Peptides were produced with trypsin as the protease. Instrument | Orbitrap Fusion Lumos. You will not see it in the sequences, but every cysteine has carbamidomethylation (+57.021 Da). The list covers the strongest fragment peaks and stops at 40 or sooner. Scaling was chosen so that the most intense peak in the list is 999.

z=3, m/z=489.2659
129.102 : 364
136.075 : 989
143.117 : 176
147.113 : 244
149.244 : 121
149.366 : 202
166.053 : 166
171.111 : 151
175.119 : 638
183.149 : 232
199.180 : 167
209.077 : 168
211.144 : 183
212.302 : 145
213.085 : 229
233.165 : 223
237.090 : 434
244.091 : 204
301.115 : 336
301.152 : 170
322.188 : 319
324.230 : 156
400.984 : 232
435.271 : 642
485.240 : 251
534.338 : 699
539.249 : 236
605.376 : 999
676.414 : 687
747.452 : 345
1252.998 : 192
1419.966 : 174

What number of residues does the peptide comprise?
The peptide has 14 residues.

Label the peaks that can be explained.
175.119 = y1 +R, 322.188 = y2 +F, 435.271 = y3 +L, 534.338 = y4 +V, 605.376 = y5 +A, 676.414 = y6 +A, 747.452 = y7 +A, 244.091 = b2 +NE, 301.115 = b3 +G, 485.240 = b5 +IA, 539.249 = b6-NH3, 143.117 = int GI-CO, 171.111 = int GI, 136.075 = imm Y

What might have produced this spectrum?
NEGIAAYAAAVLFR
Match confidence: confident

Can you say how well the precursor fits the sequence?
The mass error is +2.3 ppm, as the calculated m/z is 489.2648.

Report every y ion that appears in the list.
y1, y2, y3, y4, y5, y6 and y7.

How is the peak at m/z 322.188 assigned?
m/z 322.188 is due to y2, that is, the last 2 residues (FR), charge 1+.